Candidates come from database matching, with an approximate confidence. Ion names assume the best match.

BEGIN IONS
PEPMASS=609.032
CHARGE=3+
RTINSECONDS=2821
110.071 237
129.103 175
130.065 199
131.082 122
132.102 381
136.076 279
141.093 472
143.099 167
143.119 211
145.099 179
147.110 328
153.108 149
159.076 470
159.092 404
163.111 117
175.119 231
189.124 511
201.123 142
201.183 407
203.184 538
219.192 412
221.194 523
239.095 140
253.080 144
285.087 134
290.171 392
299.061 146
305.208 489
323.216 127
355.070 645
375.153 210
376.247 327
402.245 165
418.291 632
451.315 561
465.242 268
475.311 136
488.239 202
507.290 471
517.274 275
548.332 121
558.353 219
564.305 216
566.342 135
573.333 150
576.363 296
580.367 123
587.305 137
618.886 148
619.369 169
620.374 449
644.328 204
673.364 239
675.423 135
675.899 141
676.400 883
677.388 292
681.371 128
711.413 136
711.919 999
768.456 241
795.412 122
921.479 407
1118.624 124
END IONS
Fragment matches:
ion	m/z
b8^2	711.919
b7^2	676.400
b1	418.291
y2	189.124
intact tag	305.208
y3	290.171
y1	132.102
b3	576.363
b9^2	768.456
b3-18	558.353
int(K[+304.2054]DA)	619.369
b6^2	618.886
y10^2	675.899
b2	475.311
b4	675.423
Top hit: [+304.2054]-IGTVEK[+304.2054]DAITGL
Confidence: high, 99%
Runners-up: none close
Molecular formula: C67[13C]14H141N19[15N]2O25 | Share of listed intensity explained: 31% | Species: Penaeus vannamei | Precursor neutral mass: 1824.074 Da

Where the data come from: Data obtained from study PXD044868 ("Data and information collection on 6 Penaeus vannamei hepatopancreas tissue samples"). Sample origin: Penaeus vannamei. Digestion enzyme: trypsin. Source instrument: Q Exactive HF.